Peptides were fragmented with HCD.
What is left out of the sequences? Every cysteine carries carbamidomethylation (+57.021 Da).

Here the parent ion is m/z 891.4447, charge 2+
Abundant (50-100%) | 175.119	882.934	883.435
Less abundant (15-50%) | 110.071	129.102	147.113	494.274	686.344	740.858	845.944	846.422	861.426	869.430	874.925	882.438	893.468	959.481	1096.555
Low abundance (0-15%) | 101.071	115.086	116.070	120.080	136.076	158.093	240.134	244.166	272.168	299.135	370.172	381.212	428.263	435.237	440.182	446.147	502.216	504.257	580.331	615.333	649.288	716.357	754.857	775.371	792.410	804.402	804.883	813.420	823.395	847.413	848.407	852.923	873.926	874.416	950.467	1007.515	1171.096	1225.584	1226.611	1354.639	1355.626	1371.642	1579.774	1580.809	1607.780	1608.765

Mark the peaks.
175.119,y1
615.333,y5
775.371,y6
959.481,y8
1096.555,y9
1225.584,y10
1354.639,y11
428.263,b4
686.344,b6
823.395,b7
1007.515,b9
504.257,b9^2
1371.642,b12
754.857,b13^2
1607.780,b14
804.402,b14^2
158.093,y1-NH3
244.166,a3
1579.774,a14
882.438,precursor-H2O^2
882.934,precursor-NH3^2
110.071,imm(H)
120.080,imm(F)
883.435,precursor-NH3^2+i

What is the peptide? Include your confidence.
* TGLREEHLACFGHVR [99%]

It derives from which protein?
Coiled-coil domain-containing protein 97 (CCDC97, Q96F63), residues 113 to 127.

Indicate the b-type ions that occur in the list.
b4, b6, b7, b9, b12, b13 and b14.

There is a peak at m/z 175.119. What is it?
That's y1 at m/z 175.119, in other words the last residue (R), charge 1+.

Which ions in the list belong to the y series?
y1, y5, y6, y8, y9, y10 and y11.